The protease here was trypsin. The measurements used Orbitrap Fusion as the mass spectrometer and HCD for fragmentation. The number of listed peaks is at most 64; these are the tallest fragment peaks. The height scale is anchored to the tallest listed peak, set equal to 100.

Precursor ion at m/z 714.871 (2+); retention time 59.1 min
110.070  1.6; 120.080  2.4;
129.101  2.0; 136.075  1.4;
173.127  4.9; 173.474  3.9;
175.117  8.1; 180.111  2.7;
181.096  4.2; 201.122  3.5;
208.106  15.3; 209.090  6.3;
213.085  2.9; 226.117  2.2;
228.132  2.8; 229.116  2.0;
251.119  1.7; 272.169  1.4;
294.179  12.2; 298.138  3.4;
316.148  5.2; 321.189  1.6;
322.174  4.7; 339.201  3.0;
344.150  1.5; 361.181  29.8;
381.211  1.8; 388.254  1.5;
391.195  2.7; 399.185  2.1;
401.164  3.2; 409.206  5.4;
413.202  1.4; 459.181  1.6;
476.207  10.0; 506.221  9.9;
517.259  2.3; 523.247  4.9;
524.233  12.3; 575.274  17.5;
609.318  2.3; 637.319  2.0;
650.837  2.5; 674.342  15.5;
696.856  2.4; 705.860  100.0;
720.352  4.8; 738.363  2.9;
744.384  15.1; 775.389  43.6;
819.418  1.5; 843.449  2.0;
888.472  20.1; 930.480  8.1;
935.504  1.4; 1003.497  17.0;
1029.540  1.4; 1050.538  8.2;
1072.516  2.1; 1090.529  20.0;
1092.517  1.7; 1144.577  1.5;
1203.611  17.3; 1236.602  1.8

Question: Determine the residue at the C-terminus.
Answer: R = arginine.

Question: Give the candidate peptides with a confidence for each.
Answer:
  QPLSDITVVDGER (confidence 99%)

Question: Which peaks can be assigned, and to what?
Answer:
173.13 → int LS-CO
175.12 → y1
201.12 → int LS
208.11 → b2-H2O
209.09 → b2-NH3
226.12 → b2
229.12 → int DI
298.14 → int LSD-H2O
316.15 → int LSD
321.19 → b3-H2O
322.17 → b3-NH3
339.20 → b3
344.15 → y3-NH3
361.18 → y3
401.16 → int VDGE
409.21 → b4-NH3
413.20 → int PLSD
459.18 → y4-NH3
476.21 → y4
523.25 → b5-H2O
524.23 → b5-NH3
575.27 → y5
637.32 → b6-NH3
650.84 → y12++
674.34 → y6
705.86 → parent-H2O++
738.36 → b7-NH3
775.39 → y7
888.47 → y8
935.50 → b9-H2O
1003.50 → y9
1050.54 → b10-H2O
1072.52 → y10-H2O
1090.53 → y10
1203.61 → y11
1236.60 → b12-H2O

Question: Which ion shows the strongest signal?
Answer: Identity of m/z 705.860: parent-H2O++ - the whole peptide after loss of water.

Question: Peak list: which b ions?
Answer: b2 and b3.

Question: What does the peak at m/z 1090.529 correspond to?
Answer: What appears at m/z 1090.529 is y10, namely the last 10 residues (SDITVVDGER), charge 1+.

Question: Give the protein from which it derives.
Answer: Myosin light chain kinase, smooth muscle (H4Q32_011874, A0ABQ8MKI5), residues 242 to 254; number of other genes with the same peptide: 1.